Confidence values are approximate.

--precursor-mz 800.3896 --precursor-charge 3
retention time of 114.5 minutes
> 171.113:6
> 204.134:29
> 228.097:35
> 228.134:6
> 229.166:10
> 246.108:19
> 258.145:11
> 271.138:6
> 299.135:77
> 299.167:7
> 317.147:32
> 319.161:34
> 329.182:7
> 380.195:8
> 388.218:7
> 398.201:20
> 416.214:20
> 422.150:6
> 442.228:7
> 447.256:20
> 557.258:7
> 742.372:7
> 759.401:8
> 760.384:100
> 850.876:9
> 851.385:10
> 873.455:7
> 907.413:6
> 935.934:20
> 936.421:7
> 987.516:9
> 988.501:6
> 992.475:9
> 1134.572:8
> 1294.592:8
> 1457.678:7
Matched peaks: 204.134: y(2) +GK, 319.161: y(3) +N[+0.9840], 447.256: y(4) +K, 760.384: y(7) +PTD, 873.455: y(8) +I, 987.516: y(9) +N, 1134.572: y(10) +F, 1294.592: y(11) +C[+57.0215], 1457.678: y(12) +Y, 850.876: y(15)^2 +GAD, 907.413: y(16)^2 +I, 935.934: y(17)^2 +G, 992.475: y(18)^2 +L, 246.108: b(3) +SAS, 317.147: b(4) +A, 416.214: b(5) +V, 742.372: y(7)-H2O, 228.097: b(3)-H2O, 299.135: b(4)-H2O, 398.201: b(5)-H2O, 388.218: a(5), 171.113: internal-AV, 228.134: internal-NI, 258.145: internal-SAV, 329.182: internal-ASAV, 422.150: internal-C[+57.0215]FN, 442.228: internal-PTDK, 557.258: internal-PTDKN[+0.9840], 851.385: y(15)^2 M+1
Candidates, best first:
  SASAVLGIGADYC[+57.0215]FNIPTDKN[+0.9840]GK [0.99]
Modified residues: carbamidomethylation on C13 and deamidation on N21
Molecular formula: C104H163N27O36S
Monoisotopic mass: 2398.1475 Da
Explained intensity: 91%
Bonds covered: 15 of 22
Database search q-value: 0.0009
Protein match: Glutamate decarboxylase 1 (unc-25, G5EDB7)
Residues: 211-233
Organism: Caenorhabditis elegans
Precursor neutral mass: 2398.147 Da

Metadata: The sample is from Caenorhabditis elegans. Conditions of this sample: material: whole animals, neuronal proteins labelled by TurboID; genotype: pan-neuronal pkc-1(A160E) gain of function; pan-neuronal TurboID; time: young adult; extract: streptavidin-enriched proteins, total peptides. Protease: trypsin. Measured on Q Exactive HF (HCD).